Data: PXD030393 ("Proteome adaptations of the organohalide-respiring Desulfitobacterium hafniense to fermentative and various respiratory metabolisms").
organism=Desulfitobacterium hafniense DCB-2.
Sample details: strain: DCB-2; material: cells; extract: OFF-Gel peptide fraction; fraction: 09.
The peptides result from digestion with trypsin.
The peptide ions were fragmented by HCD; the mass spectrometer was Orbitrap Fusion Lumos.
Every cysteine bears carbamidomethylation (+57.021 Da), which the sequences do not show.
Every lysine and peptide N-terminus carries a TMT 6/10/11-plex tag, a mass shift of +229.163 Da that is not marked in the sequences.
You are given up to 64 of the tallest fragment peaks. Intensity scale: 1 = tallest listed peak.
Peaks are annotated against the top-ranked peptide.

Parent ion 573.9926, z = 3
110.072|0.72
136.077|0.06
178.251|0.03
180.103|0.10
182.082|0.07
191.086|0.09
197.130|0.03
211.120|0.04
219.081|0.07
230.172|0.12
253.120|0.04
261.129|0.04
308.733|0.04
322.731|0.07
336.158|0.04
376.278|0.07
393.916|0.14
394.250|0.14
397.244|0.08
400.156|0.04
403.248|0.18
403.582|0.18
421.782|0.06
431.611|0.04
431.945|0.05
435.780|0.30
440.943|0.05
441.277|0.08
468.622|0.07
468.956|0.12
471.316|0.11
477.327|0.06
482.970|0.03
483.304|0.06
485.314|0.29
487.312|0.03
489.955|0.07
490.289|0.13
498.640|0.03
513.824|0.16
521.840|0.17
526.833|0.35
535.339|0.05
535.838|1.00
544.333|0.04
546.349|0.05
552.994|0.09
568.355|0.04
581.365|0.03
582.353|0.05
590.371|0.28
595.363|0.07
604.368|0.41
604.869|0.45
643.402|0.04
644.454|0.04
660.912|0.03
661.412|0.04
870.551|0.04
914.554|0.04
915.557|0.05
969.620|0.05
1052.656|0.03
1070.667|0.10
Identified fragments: 182.082 = y1, 253.120 = y2, 400.156 = y3, 644.454 = b2, 322.731 = b2++, 870.551 = b4, 435.780 = b4++, 969.620 = b5, 485.314 = b5++, 1070.667 = b6, 535.838 = b6++, 604.368 = b7++, 660.912 = b8++, 336.158 = y3-CH4SO, 1052.656 = b6-H2O, 526.833 = b6-H2O++, 595.363 = b7-H2O++, 191.086 = int. M(+15.99)A-CO, 219.081 = int. M(+15.99)A, 261.129 = int. LM(+15.99), 110.072 = imm. H, 136.077 = imm. Y, 230.172 = tag ion, 604.869 = b7++ isotope, 661.412 = b8++ isotope
Plausible peptides: {"GKPEVTHLM(+15.99)AY": "high, 99%"}
Modifications: oxidation on M9 | Share of listed intensity explained: 60% | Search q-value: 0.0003 | Taxon: Desulfitobacterium hafniense | Termini: one end was not made by the enzyme | Residues the ladder does not order: G1-K2, P3-E4